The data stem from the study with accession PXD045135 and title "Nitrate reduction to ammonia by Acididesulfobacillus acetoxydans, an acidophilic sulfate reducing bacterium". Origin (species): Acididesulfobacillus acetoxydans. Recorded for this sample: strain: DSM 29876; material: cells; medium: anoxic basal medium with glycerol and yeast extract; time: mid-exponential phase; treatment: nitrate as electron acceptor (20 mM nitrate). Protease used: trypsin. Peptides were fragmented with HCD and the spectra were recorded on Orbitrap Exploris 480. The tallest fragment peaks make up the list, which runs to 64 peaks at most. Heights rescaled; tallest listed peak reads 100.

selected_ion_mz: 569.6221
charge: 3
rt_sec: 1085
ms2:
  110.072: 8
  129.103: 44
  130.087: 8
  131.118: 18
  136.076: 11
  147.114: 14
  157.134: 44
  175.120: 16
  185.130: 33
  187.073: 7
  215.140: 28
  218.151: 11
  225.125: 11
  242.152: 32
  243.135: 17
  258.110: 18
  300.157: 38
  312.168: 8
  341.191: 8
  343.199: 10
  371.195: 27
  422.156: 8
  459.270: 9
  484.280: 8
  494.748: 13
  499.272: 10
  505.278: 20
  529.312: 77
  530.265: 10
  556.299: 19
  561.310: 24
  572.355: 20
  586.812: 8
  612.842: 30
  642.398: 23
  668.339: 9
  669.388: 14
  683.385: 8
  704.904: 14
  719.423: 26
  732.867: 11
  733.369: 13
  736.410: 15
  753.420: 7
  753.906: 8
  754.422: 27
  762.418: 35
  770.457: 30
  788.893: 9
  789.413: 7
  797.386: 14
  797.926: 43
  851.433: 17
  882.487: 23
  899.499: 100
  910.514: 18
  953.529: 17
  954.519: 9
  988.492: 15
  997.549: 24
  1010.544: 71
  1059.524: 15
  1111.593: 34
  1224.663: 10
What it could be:
* IEEYIAHDGYQGIAK	99%
Modifications: none
Elemental formula: C77H115N19O25
Explained intensity: 22%
Bonds covered: 10 of 14
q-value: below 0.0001
Protein's organism: Acididesulfobacillus acetoxydans
Observed mass: 1705.844 Da
Order not fixed by the main ion series: G9-I13
Explained peaks: 129.103: y1-H2O, 215.140: a2, 243.135: b2, 851.433: y8, 1059.524: y10, 736.410: y7, 988.492: y9, 147.114: y1, 797.386: y14(2+), 733.369: y13(2+) 13C, 494.748: y9(2+), 225.125: b2-H2O, 732.867: y13(2+), 218.151: y2, 136.076: Imm-Y, 530.265: y10(2+), 668.339: y12(2+), 110.072: Imm-H, 586.812: y11(2+), 130.087: y1-NH3
Further peaks fit a co-eluting peptide: IADALLNSGVADKVGHK, charge 3, m/z 569.99; its peaks: 185.130: b2, 300.157: b3, 371.195: b4, 484.280: b5, 683.385: y6, 754.422: y7, 910.514: y9, 997.549: y10, 1111.593: y11